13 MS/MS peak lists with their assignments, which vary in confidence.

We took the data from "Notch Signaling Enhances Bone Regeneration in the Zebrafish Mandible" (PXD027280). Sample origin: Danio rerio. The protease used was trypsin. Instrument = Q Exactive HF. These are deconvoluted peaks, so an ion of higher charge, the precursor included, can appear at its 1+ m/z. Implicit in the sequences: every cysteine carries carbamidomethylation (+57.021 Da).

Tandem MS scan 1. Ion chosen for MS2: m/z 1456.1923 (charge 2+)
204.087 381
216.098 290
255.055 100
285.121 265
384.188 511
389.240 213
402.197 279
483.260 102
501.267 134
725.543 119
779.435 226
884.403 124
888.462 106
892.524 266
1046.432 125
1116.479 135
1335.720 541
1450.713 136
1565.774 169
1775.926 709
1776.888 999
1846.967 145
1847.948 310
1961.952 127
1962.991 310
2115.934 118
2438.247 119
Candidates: {"NTSVVCTWDAPLDDGGSEIINYILEK as its M+2 isotope": "90%"}
Modifications: only the fixed ones
Elemental formula: C127H197N31O45S
Bond coverage: 11 of 25
Labelled peaks:
389.240  y3
779.435  y6
892.524  y7
1335.720  y12
1565.774  y14
1775.926  y16
888.462  y16^2
1846.967  y17
1961.952  y18
216.098  b2
402.197  b4
501.267  b5
285.121  b3-H2O
384.188  b4-H2O
483.260  b5-H2O
1046.432  b9-NH3
1116.479  b10-H2O

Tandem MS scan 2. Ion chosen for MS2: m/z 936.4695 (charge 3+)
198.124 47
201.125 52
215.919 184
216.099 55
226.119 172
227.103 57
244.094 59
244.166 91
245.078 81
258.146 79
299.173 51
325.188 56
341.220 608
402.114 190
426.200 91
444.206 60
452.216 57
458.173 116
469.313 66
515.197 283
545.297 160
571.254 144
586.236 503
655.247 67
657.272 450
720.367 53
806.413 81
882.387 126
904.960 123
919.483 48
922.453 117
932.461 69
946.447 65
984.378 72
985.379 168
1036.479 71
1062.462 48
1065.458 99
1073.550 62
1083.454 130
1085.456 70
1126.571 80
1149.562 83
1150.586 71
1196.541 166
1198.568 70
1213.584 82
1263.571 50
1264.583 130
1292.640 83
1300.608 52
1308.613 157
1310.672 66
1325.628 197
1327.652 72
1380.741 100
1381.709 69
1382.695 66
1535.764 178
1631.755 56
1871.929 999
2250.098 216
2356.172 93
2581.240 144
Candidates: {"PGAPEGPISITGVTNEQCCLAWKPPK": "90%"}
Modifications: only the fixed ones
Elemental formula: C123H195N33O38S2
Bond coverage: 8 of 25
Labelled peaks:
244.166  y2
341.220  y3
469.313  y4
1631.755  y13
2356.172  y21
226.119  b3
452.216  b5
806.413  b9
919.483  b10
198.124  a3

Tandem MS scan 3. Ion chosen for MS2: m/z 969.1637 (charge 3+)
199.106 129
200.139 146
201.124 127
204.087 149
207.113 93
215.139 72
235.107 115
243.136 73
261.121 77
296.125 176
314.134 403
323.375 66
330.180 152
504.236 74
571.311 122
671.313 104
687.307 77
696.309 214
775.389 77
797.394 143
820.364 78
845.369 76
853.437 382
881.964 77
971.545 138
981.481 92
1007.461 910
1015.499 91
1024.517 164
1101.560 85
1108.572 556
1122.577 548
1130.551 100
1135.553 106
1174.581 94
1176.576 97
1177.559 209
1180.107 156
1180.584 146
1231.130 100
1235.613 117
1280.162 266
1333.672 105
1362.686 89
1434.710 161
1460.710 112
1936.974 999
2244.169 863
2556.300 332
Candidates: {"FSIPTDPVTNEGLVTVVKPVDFEMNR as its M+1 isotope": "90%"}
Modifications: none
Elemental formula: C130H206N32O41S
Bond coverage: 8 of 25
Labelled peaks:
696.309  y5
1007.461  y8
504.236  y8^2
1135.553  y9
1333.672  y11
1024.517  y18^2
2244.169  y20
1122.577  y20^2
1180.107  y21^2
235.107  b2
330.180  b3-H2O
207.113  a2
296.125  internal-PTD-H2O
314.134  internal-PTD

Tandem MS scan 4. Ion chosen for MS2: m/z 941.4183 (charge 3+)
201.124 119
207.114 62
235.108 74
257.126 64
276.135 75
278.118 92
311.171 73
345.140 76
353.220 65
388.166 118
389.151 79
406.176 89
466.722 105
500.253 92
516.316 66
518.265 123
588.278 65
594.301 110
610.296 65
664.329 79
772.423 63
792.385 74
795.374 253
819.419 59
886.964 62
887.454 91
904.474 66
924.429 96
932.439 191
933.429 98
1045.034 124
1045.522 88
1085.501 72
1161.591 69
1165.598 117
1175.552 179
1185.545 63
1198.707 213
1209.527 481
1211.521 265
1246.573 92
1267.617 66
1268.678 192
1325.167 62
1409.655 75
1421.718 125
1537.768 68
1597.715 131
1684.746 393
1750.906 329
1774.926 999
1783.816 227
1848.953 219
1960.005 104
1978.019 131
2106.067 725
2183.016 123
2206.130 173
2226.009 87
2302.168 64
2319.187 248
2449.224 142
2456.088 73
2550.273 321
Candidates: {"FSMSGSGGGGGRVSGMYAGSVHGGAGGYGTR as its M+1 isotope": "90%"}
Modifications: none
Elemental formula: C116H177N39O40S2
Bond coverage: 11 of 30
Labelled peaks:
610.296  y6
795.374  y9
932.439  y10
466.722  y10^2
1175.552  y13
588.278  y13^2
1246.573  y14
1409.655  y15
1597.715  y17
1684.746  y18
1783.816  y19
2456.088  y28
235.108  b2
207.114  a2

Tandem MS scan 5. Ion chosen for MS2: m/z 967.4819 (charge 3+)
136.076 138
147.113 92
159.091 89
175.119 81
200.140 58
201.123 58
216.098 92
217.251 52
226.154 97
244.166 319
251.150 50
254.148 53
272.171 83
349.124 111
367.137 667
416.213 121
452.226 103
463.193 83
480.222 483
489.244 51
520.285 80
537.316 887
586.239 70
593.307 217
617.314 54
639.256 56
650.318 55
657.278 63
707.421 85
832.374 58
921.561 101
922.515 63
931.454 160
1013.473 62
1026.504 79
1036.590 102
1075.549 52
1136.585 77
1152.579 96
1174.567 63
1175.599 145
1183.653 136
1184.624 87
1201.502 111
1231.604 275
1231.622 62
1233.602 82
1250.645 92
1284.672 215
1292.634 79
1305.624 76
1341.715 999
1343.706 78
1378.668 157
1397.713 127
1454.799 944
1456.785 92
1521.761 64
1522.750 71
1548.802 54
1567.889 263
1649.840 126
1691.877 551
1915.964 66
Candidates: {"EVQSLQSQALALAQEDSGIVEVDGEQR as its M+1 isotope": "50%"}
Labelled peaks:
175.119  y1
489.244  y4
832.374  y7
931.454  y8
1026.504  y9-H2O
201.123  a2

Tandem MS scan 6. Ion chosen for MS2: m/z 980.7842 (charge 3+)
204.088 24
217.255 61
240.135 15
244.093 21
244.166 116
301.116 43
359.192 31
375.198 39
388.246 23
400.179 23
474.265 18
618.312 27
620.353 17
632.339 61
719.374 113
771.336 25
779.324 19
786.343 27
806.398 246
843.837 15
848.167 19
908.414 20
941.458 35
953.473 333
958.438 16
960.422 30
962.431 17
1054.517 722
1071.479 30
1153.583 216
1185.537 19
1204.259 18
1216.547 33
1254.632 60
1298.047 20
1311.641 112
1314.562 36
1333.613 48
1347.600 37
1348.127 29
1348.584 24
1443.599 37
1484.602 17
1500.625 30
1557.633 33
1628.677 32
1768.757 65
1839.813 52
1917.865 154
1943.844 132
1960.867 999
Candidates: {"GGGEVEELHYNEEGGAGTVTFSSSAVAER as its M+1 isotope": "99%"}
Modifications: none
Elemental formula: C123H187N35O49
Bond coverage: 19 of 28
Labelled peaks:
375.198  y3
474.265  y4
632.339  y6
719.374  y7
806.398  y8
953.473  y9
1054.517  y10
1153.583  y11
1254.632  y12
1311.641  y13
301.116  b4
400.179  b5
908.414  b9
1071.479  b10
1185.537  b11
1314.562  b12
1443.599  b13
1500.625  b14
1557.633  b15
779.324  b15^2
1628.677  b16
1768.757  b18-H2O
244.093  internal-NE
359.192  internal-GTVT

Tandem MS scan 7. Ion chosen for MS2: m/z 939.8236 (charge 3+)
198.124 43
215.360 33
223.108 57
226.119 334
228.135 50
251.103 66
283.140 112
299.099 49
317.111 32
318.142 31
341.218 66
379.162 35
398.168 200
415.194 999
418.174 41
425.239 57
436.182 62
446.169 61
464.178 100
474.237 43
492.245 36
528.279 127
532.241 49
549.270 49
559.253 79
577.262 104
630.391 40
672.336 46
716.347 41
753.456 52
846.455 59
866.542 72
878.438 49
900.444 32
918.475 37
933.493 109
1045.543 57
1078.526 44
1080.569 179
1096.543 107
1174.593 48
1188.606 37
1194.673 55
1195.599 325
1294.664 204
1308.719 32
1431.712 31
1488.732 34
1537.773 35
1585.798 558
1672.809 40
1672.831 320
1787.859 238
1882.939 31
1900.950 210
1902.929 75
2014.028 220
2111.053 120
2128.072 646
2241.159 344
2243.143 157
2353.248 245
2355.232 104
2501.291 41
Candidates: {"RLAHVEAWAERQGLELAVDCHLSR as its M+1 isotope": "25%", "WEVHGIVSFGPIGCTVENKPSVFTR as its M+1 isotope": "5%"}
Labelled peaks for the first candidate:
672.336  y5
2111.053  y18
1294.664  y11-H2O
918.475  y16-H2O^2
2128.072  b19-NH3
933.493  precursor-H2O^3

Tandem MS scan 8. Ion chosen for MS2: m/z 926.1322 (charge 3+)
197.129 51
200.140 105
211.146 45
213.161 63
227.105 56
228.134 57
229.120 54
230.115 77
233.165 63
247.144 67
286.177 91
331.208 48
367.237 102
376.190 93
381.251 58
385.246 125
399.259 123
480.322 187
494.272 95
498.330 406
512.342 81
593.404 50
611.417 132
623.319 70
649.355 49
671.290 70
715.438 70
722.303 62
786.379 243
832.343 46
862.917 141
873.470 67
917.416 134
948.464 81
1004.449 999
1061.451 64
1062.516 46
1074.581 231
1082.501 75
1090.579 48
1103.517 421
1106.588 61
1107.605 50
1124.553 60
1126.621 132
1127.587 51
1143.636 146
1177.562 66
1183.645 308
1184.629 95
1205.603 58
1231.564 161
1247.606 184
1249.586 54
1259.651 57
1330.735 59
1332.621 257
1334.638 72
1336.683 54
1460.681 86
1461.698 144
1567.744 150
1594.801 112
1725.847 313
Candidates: {"VLTALIPEDNTFQTQVSMYEYGVR as its M+2 isotope": "95%"}
Modifications: none
Elemental formula: C124H192N30O40S
Bond coverage: 14 of 23
Labelled peaks:
331.208  y3
494.272  y4
623.319  y5
786.379  y6
917.416  y7
1004.449  y8
1103.517  y9
1231.564  y10
1332.621  y11
1460.681  y12
1082.501  y18^2
213.161  b2
385.246  b4
498.330  b5
611.417  b6
367.237  b4-H2O
480.322  b5-H2O
593.404  b6-H2O
200.140  internal-QV-CO
211.146  internal-IP
228.134  internal-QV
230.115  internal-QT
286.177  internal-LTA
399.259  internal-LTAL

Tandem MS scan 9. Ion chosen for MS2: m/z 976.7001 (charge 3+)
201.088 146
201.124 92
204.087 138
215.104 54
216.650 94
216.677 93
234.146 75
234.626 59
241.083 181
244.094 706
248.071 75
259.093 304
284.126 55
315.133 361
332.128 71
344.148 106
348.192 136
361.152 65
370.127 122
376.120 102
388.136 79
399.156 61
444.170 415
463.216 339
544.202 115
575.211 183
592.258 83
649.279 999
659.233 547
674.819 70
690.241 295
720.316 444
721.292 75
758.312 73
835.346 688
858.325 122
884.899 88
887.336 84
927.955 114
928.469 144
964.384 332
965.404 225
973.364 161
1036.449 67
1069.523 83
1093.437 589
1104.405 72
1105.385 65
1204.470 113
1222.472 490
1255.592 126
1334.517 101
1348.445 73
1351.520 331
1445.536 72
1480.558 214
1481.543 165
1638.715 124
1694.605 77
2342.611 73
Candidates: {"DQAEMDPADMEDVEEEEEDAGEDNSK as its M+1 isotope": "99%"}
Modifications: none
Elemental formula: C113H171N29O58S2
Bond coverage: 21 of 25
Labelled peaks:
234.146  y2
348.192  y3
463.216  y4
592.258  y5
649.279  y6
720.316  y7
835.346  y8
964.384  y9
1093.437  y10
1222.472  y11
1351.520  y12
1480.558  y13
244.094  b2
315.133  b3
444.170  b4
575.211  b5
690.241  b6
858.325  b8
973.364  b9
1104.405  b10
1348.445  b12
1204.470  y11-H2O
201.088  internal-AE
215.104  internal-DV
241.083  internal-EE-H2O
259.093  internal-EE
284.126  internal-DPA
332.128  internal-AEM
344.148  internal-EDV
370.127  internal-EEE-H2O
376.120  internal-EMD
388.136  internal-EEE
659.233  internal-PADMED

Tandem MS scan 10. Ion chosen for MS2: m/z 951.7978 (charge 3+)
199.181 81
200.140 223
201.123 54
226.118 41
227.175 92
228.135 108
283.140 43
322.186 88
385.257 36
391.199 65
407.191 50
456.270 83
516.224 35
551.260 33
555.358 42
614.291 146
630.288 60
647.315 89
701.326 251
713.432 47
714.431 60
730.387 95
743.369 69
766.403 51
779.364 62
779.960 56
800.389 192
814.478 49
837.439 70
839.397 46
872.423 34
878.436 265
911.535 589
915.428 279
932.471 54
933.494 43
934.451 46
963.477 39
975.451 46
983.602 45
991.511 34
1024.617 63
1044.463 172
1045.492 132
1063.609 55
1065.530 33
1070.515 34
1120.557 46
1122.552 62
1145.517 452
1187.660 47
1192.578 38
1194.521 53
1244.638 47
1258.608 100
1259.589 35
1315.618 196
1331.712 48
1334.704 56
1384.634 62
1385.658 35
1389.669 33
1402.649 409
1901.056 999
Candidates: {"ANFSNILETNFTVSGLTEDVSYEFR": "90%"}
Modifications: none
Elemental formula: C127H189N31O44
Bond coverage: 12 of 24
Labelled peaks:
322.186  y2
226.118  y3^2
614.291  y4
701.326  y5
800.389  y6
915.428  y7
1044.463  y8
1145.517  y9
1258.608  y10
1315.618  y11
1402.649  y12
647.315  b6
1384.634  y12-H2O
516.224  b5-H2O
630.288  b6-NH3
743.369  b7-NH3
872.423  b8-NH3

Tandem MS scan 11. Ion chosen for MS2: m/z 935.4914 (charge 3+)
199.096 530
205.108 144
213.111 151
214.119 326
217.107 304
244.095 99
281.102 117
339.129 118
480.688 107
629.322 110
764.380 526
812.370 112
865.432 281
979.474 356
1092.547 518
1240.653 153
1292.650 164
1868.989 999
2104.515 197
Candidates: {"NVSDVTAALVLDIAESLLNTPDYELK as its M+1 isotope": "60%"}
Labelled peaks:
764.380  y6
865.432  y7
979.474  y8
1092.547  y9
1292.650  y11
214.119  b2

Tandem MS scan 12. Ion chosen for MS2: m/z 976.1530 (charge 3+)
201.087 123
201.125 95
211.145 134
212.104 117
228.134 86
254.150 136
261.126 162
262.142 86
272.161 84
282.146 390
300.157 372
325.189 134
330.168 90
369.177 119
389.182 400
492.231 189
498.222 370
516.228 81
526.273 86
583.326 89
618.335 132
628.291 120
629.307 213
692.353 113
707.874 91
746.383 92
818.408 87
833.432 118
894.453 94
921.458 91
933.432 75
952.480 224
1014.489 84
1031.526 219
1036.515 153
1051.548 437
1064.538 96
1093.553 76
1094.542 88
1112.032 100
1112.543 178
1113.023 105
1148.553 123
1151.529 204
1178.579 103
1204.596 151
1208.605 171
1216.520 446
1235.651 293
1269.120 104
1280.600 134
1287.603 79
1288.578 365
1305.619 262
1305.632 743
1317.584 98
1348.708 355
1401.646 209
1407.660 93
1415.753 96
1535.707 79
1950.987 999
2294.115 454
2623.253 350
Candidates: {"ALSSHLEDVVLALLM(ox)TPSEYDAFEMK as its M+1 isotope": "75%"}
Labelled peaks:
1216.520  y10
1317.584  y11
1094.542  y19^2
272.161  b3
952.480  b9
1051.548  b10
526.273  b10^2
1235.651  b12
618.335  b12^2
1093.553  b20^2
261.126  y2-NH3
389.182  y3-H2O
254.150  b3-H2O

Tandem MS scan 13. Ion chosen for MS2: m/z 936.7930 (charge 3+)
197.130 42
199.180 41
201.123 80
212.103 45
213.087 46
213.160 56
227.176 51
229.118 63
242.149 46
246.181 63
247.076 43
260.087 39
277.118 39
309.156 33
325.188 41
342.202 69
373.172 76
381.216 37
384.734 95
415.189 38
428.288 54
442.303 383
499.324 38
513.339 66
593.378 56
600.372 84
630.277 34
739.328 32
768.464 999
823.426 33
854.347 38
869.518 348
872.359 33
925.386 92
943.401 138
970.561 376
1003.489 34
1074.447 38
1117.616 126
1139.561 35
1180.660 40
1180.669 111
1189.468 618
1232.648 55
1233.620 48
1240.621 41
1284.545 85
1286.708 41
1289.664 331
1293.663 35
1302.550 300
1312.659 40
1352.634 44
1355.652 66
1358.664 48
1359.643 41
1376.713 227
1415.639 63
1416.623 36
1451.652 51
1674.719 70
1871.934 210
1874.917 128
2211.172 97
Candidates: {"EPSLNTDDAM(ox)DILSGDFTTPASAPVVK as its M+1 isotope": "90%"}
Modifications: oxidation on M10
Elemental formula: C120H191N29O46S
Bond coverage: 13 of 26
Labelled peaks:
246.181  y2
442.303  y4
513.339  y5
600.372  y6
768.464  y8
384.734  y8^2
869.518  y9
970.561  y10
1117.616  y11
1232.648  y12
1289.664  y13
1376.713  y14
872.359  b8
943.401  b9
739.328  b7-H2O
854.347  b8-H2O
925.386  b9-H2O
197.130  internal-PV
199.180  internal-IL-CO
201.123  internal-SL
227.176  internal-IL
229.118  internal-DI
260.087  internal-SGD
342.202  internal-DIL
373.172  internal-LSGD